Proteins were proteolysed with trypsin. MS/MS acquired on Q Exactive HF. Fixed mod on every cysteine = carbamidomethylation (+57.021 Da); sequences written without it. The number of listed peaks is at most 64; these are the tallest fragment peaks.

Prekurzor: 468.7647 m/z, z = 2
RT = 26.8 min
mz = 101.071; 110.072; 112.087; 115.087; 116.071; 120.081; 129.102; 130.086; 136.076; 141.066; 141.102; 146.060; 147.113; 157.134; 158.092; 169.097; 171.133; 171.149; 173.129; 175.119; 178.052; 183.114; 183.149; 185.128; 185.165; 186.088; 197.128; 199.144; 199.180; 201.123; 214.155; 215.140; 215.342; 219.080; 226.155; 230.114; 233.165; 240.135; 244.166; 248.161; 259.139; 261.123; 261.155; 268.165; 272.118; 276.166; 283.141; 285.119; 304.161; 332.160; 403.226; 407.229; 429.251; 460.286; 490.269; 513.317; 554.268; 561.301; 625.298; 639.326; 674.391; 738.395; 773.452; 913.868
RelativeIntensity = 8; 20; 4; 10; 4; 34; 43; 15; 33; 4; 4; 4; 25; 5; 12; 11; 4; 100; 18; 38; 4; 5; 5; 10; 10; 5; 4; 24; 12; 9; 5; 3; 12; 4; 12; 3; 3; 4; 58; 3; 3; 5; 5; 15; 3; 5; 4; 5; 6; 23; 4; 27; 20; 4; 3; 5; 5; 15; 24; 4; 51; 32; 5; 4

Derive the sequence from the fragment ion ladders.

Precursor: m/z 468.7647; charge: 2+; neutral mass: 935.515 Da.

y series, read from the C-terminus, starting from water plus a proton (19.018):
y1 147.113: +128.095 = K
y2 244.166: +97.053 = P
y3 407.229: +163.063 = Y
y4 554.268: +147.039 = M(+15.99)
y5 625.298: +71.030 = A
y6 738.395: +113.097 = L/I
From the end of the y ladder to the whole peptide (MH+): 198.13 = tentatively V + V

What the steps support is (198.13 Da)LAM[Oxidation]YPK; they leave the rest open. Any L could be I.

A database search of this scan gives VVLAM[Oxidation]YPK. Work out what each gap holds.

198.13 = VV (calculated 198.137)
Peptide mass: 935.515 Da (calculated).

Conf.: firm, 99%
Fragment ions: y1 +K at 147.113, y2 +P at 244.166, y3 +Y at 407.229, y4 +M[Oxidation] at 554.268, y5 +A at 625.298, y6 +L at 738.395, b2 +VV at 199.144, y1-H2O at 129.102, y1-NH3 at 130.086, y2-H2O at 226.155, y4-CH4SO at 490.269, y5-CH4SO at 561.301, y6-CH4SO at 674.391, y7-CH4SO at 773.452, a2 at 171.149, immonium Y at 136.076